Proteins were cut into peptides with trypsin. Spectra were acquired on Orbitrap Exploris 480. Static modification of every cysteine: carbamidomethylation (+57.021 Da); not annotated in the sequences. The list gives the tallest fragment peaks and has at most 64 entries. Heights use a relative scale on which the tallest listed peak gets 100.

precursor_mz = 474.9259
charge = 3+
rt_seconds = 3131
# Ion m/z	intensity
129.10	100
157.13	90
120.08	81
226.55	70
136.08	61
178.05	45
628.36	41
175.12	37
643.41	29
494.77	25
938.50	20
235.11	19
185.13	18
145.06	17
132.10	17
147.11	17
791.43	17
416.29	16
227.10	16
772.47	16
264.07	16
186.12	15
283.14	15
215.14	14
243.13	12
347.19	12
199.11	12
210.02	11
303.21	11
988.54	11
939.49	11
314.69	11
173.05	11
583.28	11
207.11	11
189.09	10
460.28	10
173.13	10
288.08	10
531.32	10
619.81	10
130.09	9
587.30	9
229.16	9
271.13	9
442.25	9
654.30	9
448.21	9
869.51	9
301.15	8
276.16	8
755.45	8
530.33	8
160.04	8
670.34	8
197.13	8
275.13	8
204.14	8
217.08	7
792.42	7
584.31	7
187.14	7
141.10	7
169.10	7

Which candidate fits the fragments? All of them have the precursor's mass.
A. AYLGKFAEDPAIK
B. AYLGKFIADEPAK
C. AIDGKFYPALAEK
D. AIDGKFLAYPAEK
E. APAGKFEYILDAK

C, sequence AIDGKFYPALAEK. Matched b and y ions: 2 for A, 2 for B, 11 for C, 7 for D and 2 for E.

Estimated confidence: high
Matched peaks: 120.08 -> immonium F, 129.10 -> y(1)-H2O+, 130.09 -> y(1)-NH3+, 136.08 -> immonium Y, 147.11 -> y(1)+, 157.13 -> a(2)+, 185.13 -> b(2)+, 276.16 -> y(2)+, 301.15 -> int. DGK, 314.69 -> y(6)++, 347.19 -> y(3)+, 460.28 -> y(4)+, 531.32 -> y(5)+, 619.81 -> y(11)++, 628.36 -> y(6)+, 791.43 -> y(7)+, 938.50 -> y(8)+